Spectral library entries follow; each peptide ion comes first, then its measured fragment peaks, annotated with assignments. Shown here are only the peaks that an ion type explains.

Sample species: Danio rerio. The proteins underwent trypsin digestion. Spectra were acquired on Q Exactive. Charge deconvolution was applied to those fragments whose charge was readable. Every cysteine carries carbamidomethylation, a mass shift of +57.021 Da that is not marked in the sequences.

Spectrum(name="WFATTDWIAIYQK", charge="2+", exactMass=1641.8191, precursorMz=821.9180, m_z=np.array([101.071, 120.081, 129.102, 130.086, 136.076, 147.113, 159.091, 258.145, 275.172, 292.129, 306.160, 334.155, 405.190, 438.235, 551.320, 622.355, 735.447, 921.530, 1036.536, 1137.592, 1238.637, 1309.681]), h=np.array([11.9, 57.7, 25.1, 15.6, 43.2, 22.3, 91.4, 16.1, 13.7, 16.1, 100.0, 42.5, 14.0, 51.3, 24.2, 44.0, 10.2, 12.6, 15.5, 15.7, 22.8, 43.3]), assignment=["Imm-Q", "Imm-F", "y1-H2O", "y1-NH3", "Imm-Y", "y1", "Imm-W", "y2-NH3", "y2", "int(YQ)", "a2", "b2", "b3", "y3", "y4", "y5", "y6", "y7", "y8", "y9", "y10", "y11"])
Certainty: confident

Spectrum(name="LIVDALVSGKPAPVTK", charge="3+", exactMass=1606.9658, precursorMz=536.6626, m_z=np.array([129.102, 130.086, 147.113, 185.165, 199.180, 201.123, 213.160, 215.102, 227.175, 248.160, 286.139, 300.155, 371.229, 399.223, 444.281, 612.370, 797.484, 884.519, 983.584, 1167.707, 1282.734, 1381.803]), h=np.array([25.4, 10.3, 19.0, 25.7, 100.0, 7.2, 9.5, 16.4, 27.0, 14.1, 42.6, 17.5, 11.6, 25.3, 19.7, 32.0, 12.4, 50.0, 36.4, 11.7, 17.0, 36.8]), assignment=["y1-H2O", "y1-NH3", "y1", "int(IV-CO)", "a2", "int(VT)", "int(IV)", "int(VD)", "b2", "y2", "int(VDA)", "int(DAL)", "int(ALVS)", "int(IVDA)", "y4", "y6", "y8", "y9", "y10", "y12", "y13", "y14"])
Certainty: confident

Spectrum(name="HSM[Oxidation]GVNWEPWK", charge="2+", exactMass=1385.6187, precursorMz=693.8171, m_z=np.array([102.055, 110.071, 129.102, 130.086, 147.113, 159.092, 197.103, 225.098, 256.144, 284.139, 333.192, 430.245, 528.222, 541.278, 642.264, 764.343, 828.344, 859.406, 893.387, 939.372, 957.383, 1015.492, 1098.537, 1162.537, 1185.565, 1249.574, 1386.620]), h=np.array([7.5, 100.0, 16.6, 14.0, 21.0, 19.1, 6.3, 36.9, 25.1, 43.6, 27.2, 85.7, 7.1, 7.5, 11.6, 5.9, 13.6, 7.4, 19.9, 8.4, 35.5, 11.1, 7.9, 5.4, 18.4, 6.3, 60.4]), assignment=["Imm-E", "Imm-H", "y1-H2O", "y1-NH3", "y1", "Imm-W", "a2", "b2", "int(PW-CO)", "int(PW)", "y2", "y3", "b5", "y4-H2O", "b6", "b7-CH4SO", "b7", "y6", "b8-CH4SO", "b8-H2O", "b8", "y8", "y9-CH4SO", "y9", "y10-CH4SO", "y10", "prec"])
Certainty: confident

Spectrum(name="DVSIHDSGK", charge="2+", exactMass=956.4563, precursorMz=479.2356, m_z=np.array([110.072, 129.102, 130.086, 147.113, 173.128, 187.108, 201.124, 204.134, 215.103, 251.151, 253.093, 284.124, 291.166, 302.134, 320.172, 328.671, 338.182, 340.125, 366.177, 397.146, 406.194, 453.209, 525.239, 543.252, 656.334, 725.353, 743.367, 842.436, 957.459]), h=np.array([11.1, 6.7, 4.5, 6.6, 8.0, 100.0, 1.9, 2.2, 17.3, 1.9, 13.8, 7.5, 12.8, 6.3, 1.4, 2.4, 5.8, 1.6, 1.9, 2.4, 12.6, 9.2, 6.0, 36.3, 7.9, 2.4, 62.7, 6.0, 9.3]), assignment=["Imm-H", "y1-H2O", "y1-NH3", "y1", "int(SI-CO)", "a2", "int(SI)", "y2", "b2", "int(IH)", "int(HD)", "b3-H2O", "y3", "b3", "int(SIH-H2O)", "y6 2+", "int(SIH)", "int(HDS)", "int(IHD)", "int(HDSG)", "y4", "int(SIHD)", "y5-H2O", "y5", "y6", "y7-H2O", "y7", "y8", "prec"])
Certainty: confident